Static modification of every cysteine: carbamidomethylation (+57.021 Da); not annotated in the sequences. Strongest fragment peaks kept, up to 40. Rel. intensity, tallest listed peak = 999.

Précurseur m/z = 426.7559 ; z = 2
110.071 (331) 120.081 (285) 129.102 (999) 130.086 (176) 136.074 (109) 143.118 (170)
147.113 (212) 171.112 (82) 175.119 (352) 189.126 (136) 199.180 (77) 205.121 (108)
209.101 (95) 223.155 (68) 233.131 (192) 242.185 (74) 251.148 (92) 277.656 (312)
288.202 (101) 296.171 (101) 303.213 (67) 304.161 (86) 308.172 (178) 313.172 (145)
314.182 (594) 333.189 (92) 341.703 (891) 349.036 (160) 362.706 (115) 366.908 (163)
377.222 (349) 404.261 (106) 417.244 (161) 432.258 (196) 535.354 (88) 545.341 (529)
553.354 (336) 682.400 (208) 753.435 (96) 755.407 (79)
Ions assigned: 110.071 immonium H | 129.102 y1-H2O | 130.086 y1-NH3 | 143.118 a2 | 147.113 y1 | 171.112 b2 | 223.155 int HI-CO | 251.148 int HI | 303.213 y2 | 308.172 b3 | 333.189 y5-NH3 2+ | 341.703 y5 2+ | 377.222 y6 2+ | 432.258 y3 | 545.341 y4 | 682.400 y5 | 753.435 y6
Peptide call: VAHIERK [near certain]
Modified residues: none
Monoisotopic mass: 851.4977 Da
Precursor error: -0.6 ppm
Bonds covered: 6 of 6
Order taken from the database: none

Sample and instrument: The sample: run type: standard. Fragmentation: HCD. These are synthetic peptides, not a digest.